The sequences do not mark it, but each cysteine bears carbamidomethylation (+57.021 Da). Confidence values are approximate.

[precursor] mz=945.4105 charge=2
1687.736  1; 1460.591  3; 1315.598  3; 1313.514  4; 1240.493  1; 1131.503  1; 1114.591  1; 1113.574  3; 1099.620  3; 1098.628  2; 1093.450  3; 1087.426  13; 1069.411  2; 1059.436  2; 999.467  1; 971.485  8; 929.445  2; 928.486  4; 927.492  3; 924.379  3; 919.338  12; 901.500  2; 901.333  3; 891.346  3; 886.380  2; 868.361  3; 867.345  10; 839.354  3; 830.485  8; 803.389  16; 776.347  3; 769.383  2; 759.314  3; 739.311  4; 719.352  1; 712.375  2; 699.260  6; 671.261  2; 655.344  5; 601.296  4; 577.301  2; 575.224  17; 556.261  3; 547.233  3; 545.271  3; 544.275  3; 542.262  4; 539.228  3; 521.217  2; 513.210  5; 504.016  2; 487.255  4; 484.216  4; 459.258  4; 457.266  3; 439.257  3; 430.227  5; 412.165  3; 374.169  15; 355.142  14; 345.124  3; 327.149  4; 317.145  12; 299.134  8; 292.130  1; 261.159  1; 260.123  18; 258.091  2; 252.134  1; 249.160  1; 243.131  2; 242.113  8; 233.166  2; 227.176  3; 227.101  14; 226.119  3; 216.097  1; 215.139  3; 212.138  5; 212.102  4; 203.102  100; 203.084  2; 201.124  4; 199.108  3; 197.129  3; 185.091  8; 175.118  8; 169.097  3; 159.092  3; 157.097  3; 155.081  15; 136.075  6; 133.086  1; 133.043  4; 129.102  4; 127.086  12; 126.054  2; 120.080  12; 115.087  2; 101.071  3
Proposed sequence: YGPPCPSCPAPEFLGGPS
ID confidence: very strong
Other possibilities: none close
Molecular formula: C84H120N20O26S2
Monoisotopic mass: 1888.8124 Da
Bonds covered: 9 of 17
Cleavage: one end was not made by the enzyme
Fragment assignments: 203.102 is y2, 260.123 is y3, 317.145 is y4, 430.227 is y5, 577.301 is y6, 803.389 is y8, 971.485 is y10, 1131.503 is y11, 1315.598 is y13, 575.224 is b5, 759.314 is b7, 919.338 is b8, 1087.426 is b10, 1313.514 is b12, 1460.591 is b13, 1687.736 is b16, 185.091 is y2-H2O, 242.113 is y3-H2O, 299.134 is y4-H2O, 203.084 is b2-H2O, 901.333 is b8-H2O, 1069.411 is b10-H2O, 547.233 is a5, 891.346 is a8, 1059.436 is a10, 127.086 is internal GP-CO, 155.081 is internal GP, 169.097 is internal PA, 199.108 is internal PE-CO, 212.102 is internal GGP, 227.101 is internal PE, 233.166 is internal FL-CO, 252.134 is internal GPP, 258.091 is internal PC, 261.159 is internal FL, 345.124 is internal CPS, 355.142 is internal PPC, 374.169 is internal PEF, 412.165 is internal GPPC, 487.255 is internal PEFL, 513.210 is internal PSCPA, 539.228 is internal PPCPS, 542.262 is internal PAPEF, 544.275 is internal PEFLG, 601.296 is internal PEFLGG, 655.344 is internal PAPEFL, 699.260 is internal PPCPSC, 120.080 is imm F, 133.043 is imm C(cam), 136.075 is imm Y

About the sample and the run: Organisms in this study: Mycobacterium tuberculosis and Homo sapiens. Sample conditions: extract: FASP tryptic digest. Digestion was done with trypsin. Mass spectrometer Q Exactive, fragmentation HCD.